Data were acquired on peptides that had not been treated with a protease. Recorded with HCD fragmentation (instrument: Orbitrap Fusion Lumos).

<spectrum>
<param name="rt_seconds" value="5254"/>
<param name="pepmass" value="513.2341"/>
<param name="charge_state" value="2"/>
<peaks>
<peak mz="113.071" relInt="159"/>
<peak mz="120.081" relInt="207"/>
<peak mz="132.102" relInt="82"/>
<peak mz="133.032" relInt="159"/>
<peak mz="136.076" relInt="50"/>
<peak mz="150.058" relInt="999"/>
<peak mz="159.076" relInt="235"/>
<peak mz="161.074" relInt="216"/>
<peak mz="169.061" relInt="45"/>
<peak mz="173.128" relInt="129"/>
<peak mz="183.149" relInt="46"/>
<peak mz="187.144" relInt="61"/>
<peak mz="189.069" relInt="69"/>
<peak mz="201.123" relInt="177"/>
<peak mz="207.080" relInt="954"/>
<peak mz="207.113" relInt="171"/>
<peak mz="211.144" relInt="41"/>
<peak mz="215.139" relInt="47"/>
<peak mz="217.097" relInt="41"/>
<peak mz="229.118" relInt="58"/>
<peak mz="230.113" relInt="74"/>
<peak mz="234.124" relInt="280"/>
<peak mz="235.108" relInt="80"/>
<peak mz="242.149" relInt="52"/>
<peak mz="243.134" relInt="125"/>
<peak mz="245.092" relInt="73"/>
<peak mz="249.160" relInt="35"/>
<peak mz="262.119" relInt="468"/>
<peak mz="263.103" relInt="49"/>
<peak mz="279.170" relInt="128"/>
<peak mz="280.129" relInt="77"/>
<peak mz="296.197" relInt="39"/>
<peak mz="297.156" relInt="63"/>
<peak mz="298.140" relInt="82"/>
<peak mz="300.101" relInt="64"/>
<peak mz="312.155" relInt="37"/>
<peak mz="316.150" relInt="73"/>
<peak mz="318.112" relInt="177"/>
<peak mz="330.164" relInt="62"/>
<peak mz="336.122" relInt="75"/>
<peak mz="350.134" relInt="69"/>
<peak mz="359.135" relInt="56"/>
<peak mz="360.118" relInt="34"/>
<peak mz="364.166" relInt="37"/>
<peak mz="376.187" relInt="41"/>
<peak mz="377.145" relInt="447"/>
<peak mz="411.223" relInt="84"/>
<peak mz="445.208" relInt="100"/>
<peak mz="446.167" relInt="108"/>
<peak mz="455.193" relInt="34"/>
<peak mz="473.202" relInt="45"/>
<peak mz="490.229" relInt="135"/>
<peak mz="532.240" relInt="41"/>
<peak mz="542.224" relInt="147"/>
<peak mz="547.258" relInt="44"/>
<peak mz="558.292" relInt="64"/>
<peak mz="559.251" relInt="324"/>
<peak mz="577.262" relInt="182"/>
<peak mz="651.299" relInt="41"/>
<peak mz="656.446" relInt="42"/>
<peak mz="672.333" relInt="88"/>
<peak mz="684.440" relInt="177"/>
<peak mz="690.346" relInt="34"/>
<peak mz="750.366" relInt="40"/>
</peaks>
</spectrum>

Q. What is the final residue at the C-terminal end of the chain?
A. The residue is methionine (M).

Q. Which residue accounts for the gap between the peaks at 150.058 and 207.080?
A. The two peaks differ by 57.022; this matches glycine (G), residue mass 57.021.

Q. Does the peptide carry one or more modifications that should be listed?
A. Nope.

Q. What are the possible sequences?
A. NFDLSIEGM
Est. probability: 99%
Close rivals: none in contention

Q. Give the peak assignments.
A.
150.058: y(1)
207.080: y(2)
262.119: b(2)
377.145: b(3)
559.251: b(5)-H2O
234.124: a(2)
120.081: immonium F
577.262: b(5)
201.123: internal LS
318.112: y(3)-H2O
490.229: b(4)
173.128: internal LS-CO
243.134: internal IE
672.333: b(6)-H2O
298.140: internal DLS-H2O
235.108: internal FD-CO
336.122: y(3)
245.092: b(2)-NH3
316.150: internal DLS
189.069: y(2)-H2O
330.164: internal SIE
229.118: internal DL
359.135: b(3)-H2O
263.103: internal FD
215.139: internal IE-CO
473.202: b(4)-NH3
376.187: internal FDL
312.155: internal SIE-H2O
690.346: b(6)
360.118: b(3)-NH3